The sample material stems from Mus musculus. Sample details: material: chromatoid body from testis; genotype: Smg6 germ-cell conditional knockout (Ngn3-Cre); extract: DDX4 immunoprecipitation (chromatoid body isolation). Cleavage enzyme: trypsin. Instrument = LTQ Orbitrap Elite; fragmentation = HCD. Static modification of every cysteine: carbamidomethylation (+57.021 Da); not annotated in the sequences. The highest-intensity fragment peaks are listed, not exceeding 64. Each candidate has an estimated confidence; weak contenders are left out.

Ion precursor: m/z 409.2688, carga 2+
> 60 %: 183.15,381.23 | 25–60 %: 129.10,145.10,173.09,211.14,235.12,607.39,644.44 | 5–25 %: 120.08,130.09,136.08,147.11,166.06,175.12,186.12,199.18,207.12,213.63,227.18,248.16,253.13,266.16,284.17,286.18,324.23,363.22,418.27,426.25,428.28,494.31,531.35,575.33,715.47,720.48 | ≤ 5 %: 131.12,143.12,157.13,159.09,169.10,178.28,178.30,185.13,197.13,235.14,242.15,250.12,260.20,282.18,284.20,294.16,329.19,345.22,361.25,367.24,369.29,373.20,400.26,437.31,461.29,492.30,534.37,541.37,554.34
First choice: KGFKLPK
Probability correct: 55%
Other contenders: KGFKPLK, probability 5%; another sequence or form, probability 40%
Two adjacent residues could be the other way round.
Neutral mass: 816.523 Da
Marked peaks, assuming the first:
  120.08 imm(F)
  129.10 y(1)-H2O
  130.09 y(1)-NH3
  147.11 y(1)
  169.10 b(2)-NH3
  186.12 b(2)
  345.22 y(6)++
  400.26 p-H2O++
  461.29 b(4)